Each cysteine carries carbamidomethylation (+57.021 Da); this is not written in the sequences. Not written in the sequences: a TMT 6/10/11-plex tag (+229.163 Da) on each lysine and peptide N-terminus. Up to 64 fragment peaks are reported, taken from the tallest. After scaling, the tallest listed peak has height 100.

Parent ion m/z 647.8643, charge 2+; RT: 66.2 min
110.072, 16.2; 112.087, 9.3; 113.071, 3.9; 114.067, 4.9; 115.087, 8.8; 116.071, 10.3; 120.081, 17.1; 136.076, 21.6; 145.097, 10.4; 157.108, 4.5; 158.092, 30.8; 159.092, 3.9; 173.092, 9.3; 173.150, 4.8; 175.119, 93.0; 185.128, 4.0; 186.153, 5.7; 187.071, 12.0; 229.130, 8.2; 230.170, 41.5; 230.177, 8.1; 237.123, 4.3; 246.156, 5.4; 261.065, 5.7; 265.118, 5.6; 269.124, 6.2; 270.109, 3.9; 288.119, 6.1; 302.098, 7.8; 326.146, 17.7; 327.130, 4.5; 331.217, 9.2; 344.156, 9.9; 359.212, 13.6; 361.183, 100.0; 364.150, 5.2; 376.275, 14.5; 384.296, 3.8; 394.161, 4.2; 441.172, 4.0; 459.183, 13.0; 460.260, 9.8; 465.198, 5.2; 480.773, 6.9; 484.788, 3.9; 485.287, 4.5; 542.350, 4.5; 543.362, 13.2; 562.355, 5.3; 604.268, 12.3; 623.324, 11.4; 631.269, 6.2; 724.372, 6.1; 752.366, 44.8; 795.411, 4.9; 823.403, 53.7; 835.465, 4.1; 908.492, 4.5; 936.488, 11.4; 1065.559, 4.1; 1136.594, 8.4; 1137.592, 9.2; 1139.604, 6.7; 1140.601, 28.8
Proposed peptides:
- ETYEALLAR | very strong
Modified residues: only the fixed ones
Formula: C55[13C]4H96N13[15N]O18
Calculated monoisotopic mass: 1293.7132 Da
Intensity explained: 49%
Bonds covered: 8 of 8
Taxon: Homo sapiens
Measured neutral mass: 1293.714 Da
Stretches of unproven order: none
Ion assignments:
110.072, 16.2 (?); 112.087, 9.3 (imm(R-NH3)); 113.071, 3.9 (?); 114.067, 4.9 (?); 115.087, 8.8 (?); 116.071, 10.3 (?); 120.081, 17.1 (?); 136.076, 21.6 (imm(Y)); 145.097, 10.4 (?); 157.108, 4.5 (y1-H2O); 158.092, 30.8 (y1-NH3); 159.092, 3.9 (?); 173.092, 9.3 (?); 173.150, 4.8 (?); 175.119, 93.0 (y1); 185.128, 4.0 (?); 186.153, 5.7 (?); 187.071, 12.0 (?); 229.130, 8.2 (y2-NH3); 230.170, 41.5 (intact tag); 230.177, 8.1 (?); 237.123, 4.3 (?); 246.156, 5.4 (y2); 261.065, 5.7 (?); 265.118, 5.6 (?); 269.124, 6.2 (?); 270.109, 3.9 (?); 288.119, 6.1 (?); 302.098, 7.8 (?); 326.146, 17.7 (?); 327.130, 4.5 (?); 331.217, 9.2 (a1); 344.156, 9.9 (?); 359.212, 13.6 (b1); 361.183, 100.0 (?); 364.150, 5.2 (int. YEA); 376.275, 14.5 (?); 384.296, 3.8 (?); 394.161, 4.2 (int. TYE); 441.172, 4.0 (?); 459.183, 13.0 (?); 460.260, 9.8 (b2); 465.198, 5.2 (int. TYEA); 480.773, 6.9 (?); 484.788, 3.9 (?); 485.287, 4.5 (?); 542.350, 4.5 (?); 543.362, 13.2 (y5); 562.355, 5.3 (?); 604.268, 12.3 (?); 623.324, 11.4 (b3); 631.269, 6.2 (?); 724.372, 6.1 (a4); 752.366, 44.8 (b4); 795.411, 4.9 (a5); 823.403, 53.7 (b5); 835.465, 4.1 (y7); 908.492, 4.5 (a6); 936.488, 11.4 (b6); 1065.559, 4.1 (?); 1136.594, 8.4 (?); 1137.592, 9.2 (?); 1139.604, 6.7 (?); 1140.601, 28.8 (?)

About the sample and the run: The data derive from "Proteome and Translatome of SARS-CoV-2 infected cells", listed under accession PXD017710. The sample under study is from Homo sapiens. Recorded for this sample: run type: fraction series; material: cells; fraction: 3. Cleaved with trypsin. Instrument: Q Exactive HF, HCD.